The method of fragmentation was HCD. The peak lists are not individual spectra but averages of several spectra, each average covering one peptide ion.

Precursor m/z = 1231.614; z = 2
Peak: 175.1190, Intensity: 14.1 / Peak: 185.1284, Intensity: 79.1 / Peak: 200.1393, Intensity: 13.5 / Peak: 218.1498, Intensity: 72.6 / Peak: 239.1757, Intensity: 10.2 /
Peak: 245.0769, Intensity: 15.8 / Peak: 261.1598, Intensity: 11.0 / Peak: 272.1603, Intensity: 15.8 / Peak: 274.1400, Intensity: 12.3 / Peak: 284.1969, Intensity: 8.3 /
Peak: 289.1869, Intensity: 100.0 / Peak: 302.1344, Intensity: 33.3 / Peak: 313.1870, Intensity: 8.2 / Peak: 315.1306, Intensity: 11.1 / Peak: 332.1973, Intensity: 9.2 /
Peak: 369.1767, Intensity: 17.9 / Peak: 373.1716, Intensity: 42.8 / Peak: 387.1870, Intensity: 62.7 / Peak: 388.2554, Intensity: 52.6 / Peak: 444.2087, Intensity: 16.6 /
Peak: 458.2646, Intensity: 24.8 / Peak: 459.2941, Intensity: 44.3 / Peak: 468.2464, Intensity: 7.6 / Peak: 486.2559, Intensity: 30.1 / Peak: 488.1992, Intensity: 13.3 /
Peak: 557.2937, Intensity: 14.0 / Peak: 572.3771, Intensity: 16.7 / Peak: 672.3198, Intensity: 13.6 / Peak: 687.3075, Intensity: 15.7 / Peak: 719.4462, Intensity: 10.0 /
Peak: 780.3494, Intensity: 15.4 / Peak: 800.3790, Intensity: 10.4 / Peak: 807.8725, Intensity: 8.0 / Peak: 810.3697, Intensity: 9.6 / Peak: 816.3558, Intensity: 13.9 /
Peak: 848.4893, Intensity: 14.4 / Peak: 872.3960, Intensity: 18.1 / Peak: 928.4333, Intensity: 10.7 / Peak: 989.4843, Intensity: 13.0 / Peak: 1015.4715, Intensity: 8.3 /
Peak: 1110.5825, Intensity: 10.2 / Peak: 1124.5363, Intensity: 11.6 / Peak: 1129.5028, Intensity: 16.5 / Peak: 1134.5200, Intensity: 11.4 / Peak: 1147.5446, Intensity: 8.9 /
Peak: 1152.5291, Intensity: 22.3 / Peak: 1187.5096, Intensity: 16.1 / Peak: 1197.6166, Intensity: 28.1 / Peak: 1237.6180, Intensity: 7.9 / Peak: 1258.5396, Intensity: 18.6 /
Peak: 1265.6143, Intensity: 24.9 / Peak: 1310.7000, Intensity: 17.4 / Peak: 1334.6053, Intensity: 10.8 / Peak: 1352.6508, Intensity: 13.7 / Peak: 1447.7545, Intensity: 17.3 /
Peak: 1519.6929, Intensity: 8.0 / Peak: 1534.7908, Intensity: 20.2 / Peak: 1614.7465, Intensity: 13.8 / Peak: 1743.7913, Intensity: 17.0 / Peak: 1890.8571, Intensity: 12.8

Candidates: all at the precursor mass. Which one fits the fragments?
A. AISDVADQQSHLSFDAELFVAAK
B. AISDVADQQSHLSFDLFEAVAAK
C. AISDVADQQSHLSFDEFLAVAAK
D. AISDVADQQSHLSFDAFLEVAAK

Which one? C, AISDVADQQSHLSFDEFLAVAAK.

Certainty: 0.99
Explained peaks:
| m/z | ion |
|---|---|
| 218.1498 | y2 |
| 289.1869 | y3 |
| 388.2554 | y4 |
| 459.2941 | y5 |
| 572.3771 | y6 |
| 719.4462 | y7 |
| 848.4893 | y8 |
| 1110.5825 | y10 |
| 1197.6166 | y11 |
| 1310.7000 | y12 |
| 1447.7545 | y13 |
| 1534.7908 | y14 |
| 185.1284 | b2 |
| 272.1603 | b3 |
| 387.1870 | b4 |
| 486.2559 | b5 |
| 557.2937 | b6 |
| 672.3198 | b7 |
| 800.3790 | b8 |
| 928.4333 | b9 |
| 1015.4715 | b10 |
| 1152.5291 | b11 |
| 1265.6143 | b12 |
| 1352.6508 | b13 |
| 1614.7465 | b15 |
| 807.8725 | b15^2 |
| 1743.7913 | b16 |
| 872.3960 | b16^2 |
| 1890.8571 | b17 |
| 200.1393 | y2-H2O |
| 369.1767 | b4-H2O |
| 468.2464 | b5-H2O |
| 1134.5200 | b11-H2O |
| 458.2646 | a5 |
| 1124.5363 | a11 |
| 1237.6180 | a12 |
| 245.0769 | int DE |
| 261.1598 | int FL |
| 284.1969 | int LAV |
| 302.1344 | int SDV |
| 313.1870 | int AVAA |
| 315.1306 | int ADQ |
| 332.1973 | int FLA |
| 373.1716 | int SDVA |